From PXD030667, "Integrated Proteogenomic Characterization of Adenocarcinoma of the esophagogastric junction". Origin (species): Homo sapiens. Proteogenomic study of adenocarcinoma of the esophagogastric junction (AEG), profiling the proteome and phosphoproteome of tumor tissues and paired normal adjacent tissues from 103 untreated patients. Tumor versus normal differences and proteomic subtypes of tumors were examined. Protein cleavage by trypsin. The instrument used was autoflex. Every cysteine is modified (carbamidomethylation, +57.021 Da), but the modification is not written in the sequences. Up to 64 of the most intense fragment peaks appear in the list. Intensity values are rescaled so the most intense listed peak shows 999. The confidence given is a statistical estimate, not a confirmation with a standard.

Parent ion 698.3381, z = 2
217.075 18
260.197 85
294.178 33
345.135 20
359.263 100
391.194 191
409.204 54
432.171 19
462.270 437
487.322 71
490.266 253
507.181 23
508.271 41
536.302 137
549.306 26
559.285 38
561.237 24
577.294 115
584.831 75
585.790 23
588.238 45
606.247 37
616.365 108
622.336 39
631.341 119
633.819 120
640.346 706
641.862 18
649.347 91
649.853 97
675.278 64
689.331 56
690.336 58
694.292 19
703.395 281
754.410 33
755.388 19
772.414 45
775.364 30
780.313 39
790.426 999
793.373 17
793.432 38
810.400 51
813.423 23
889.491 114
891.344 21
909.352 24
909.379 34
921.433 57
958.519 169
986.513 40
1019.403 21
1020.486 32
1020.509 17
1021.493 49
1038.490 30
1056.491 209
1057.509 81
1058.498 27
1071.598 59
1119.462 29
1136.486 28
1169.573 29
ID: EPIS[+79.9663]VSSEQVLK
Estimated probability: 99%
Modifications: phosphorylation on S4
Theoretical neutral mass: 1394.6694 Da
Error: -5.6 ppm
Explained intensity: 55%
Bond coverage: 10 of 11
Stretches of unproven order: L11-K12
Annotation: 260.20 (y2); 359.26 (y3); 487.32 (y4); 616.37 (y5); 703.40 (y6); 790.43 (y7); 889.49 (y8); 1056.49 (y9); 1169.57 (y10); 633.82 (y11²⁺); 507.18 (b4); 606.25 (b5); 780.31 (b7); 909.35 (b8); 1136.49 (b10); 772.41 (y7-H2O); 958.52 (y9-H3PO4); 1071.60 (y10-H3PO4); 536.30 (y10-H3PO4²⁺); 584.83 (y11-H3PO4²⁺); 409.20 (b4-H3PO4); 508.27 (b5-H3PO4); 588.24 (b5-H2O); 675.28 (b6-H2O); 891.34 (b8-H2O); 1019.40 (b9-H2O); 1119.46 (b10-NH3); 649.35 (precursor-H3PO4²⁺); 689.33 (precursor-H2O²⁺); 432.17 (int(SSEQ)); 649.85 (precursor-H3PO4²⁺ isotope)